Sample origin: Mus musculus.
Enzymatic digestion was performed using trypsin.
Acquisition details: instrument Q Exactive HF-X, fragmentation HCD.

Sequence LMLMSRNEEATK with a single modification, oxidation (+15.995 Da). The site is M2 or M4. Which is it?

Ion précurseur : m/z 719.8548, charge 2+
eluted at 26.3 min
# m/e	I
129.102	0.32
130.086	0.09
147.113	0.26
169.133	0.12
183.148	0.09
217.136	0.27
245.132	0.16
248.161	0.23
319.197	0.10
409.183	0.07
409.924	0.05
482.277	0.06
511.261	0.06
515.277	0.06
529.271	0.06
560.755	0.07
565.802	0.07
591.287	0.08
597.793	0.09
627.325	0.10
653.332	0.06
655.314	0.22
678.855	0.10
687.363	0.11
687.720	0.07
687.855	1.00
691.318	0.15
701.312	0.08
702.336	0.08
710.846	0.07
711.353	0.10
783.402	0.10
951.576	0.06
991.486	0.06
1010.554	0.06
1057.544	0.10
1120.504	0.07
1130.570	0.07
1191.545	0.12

b2 at 245.132 and y10(2+) at 597.793: consistent with M4, not with M2. Localized to M4: LMLM(ox)SRNEEATK.

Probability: 99%
Peaks accounted for:
y1-H2O	129.102
y1-NH3	130.086
y1	147.113
a2	217.136
b2	245.132
y2	248.161
y3	319.197
b9(2+)	560.755
y10(2+)	597.793
precursor-CH4SO(2+)	687.855
y6	691.318
precursor-H2O(2+)	710.846
precursor-H2O(2+) isotope	711.353
b9	1120.504
b10	1191.545